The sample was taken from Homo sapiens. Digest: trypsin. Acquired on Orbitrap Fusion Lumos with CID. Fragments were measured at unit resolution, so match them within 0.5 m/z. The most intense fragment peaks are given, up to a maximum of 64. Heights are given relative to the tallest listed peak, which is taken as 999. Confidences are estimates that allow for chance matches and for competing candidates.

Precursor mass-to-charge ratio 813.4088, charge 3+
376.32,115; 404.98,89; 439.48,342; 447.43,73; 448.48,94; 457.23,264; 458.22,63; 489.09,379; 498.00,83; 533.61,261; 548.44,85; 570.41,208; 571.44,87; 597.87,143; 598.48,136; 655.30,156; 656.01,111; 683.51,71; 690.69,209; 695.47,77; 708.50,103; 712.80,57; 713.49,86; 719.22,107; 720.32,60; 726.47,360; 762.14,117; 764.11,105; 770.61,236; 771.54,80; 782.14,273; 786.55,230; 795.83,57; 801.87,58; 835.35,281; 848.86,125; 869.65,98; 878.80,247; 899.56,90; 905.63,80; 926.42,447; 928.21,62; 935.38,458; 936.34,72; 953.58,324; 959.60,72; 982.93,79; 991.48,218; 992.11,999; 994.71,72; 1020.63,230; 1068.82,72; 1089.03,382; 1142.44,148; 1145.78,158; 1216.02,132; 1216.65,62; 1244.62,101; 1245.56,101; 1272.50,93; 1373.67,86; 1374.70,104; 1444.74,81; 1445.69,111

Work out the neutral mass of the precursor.
Result 2437.205 Da; calc: (m/z − 1.00728) × 3.

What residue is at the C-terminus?
Methionine [M].

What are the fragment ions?
457.23 y4; 570.41 y5 +L; 683.51 y6 +L; 899.56 y8 +ES; 1244.62 y11 +DDD; 1373.67 y12 +E; 1444.74 y13 +A; 695.47 b4; 404.98 b5(2+) +I; 448.48 b6(2+) +S; 994.71 b7 +V; 498.00 b7(2+); 533.61 b8(2+) +A; 597.87 b9(2+) +E; 655.30 b10(2+) +D; 712.80 b11(2+) +D; 835.35 b13(2+) +DE; 878.80 b14(2+) +S; 935.38 b15(2+) +L; 991.48 b16(2+) +L; 1089.03 b18(2+) +GH; 726.47 b18(3+); 869.65 b14-H2O(2+); 439.48 y4-H2O or b6-H2O(2+); 770.61 y7 or b12(2+); 926.42 b15-H2O(2+) or b15-NH3(2+); 458.22 y4 isotope; 571.44 y5 isotope

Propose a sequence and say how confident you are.
[+229.1629]-HISQISVAEDDDESLLGHLM (99%)

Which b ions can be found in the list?
b4, b5, b6, b7, b8, b9, b10, b11, b13, b14, b15, b16 and b18.

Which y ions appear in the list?
y4, y5, y6, y8, y11, y12 and y13.

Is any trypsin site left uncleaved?
Zero missed sites.

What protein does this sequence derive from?
Adenosine 5'-monophosphoramidase HINT1 (HINT1, P49773), residues 59 to 78.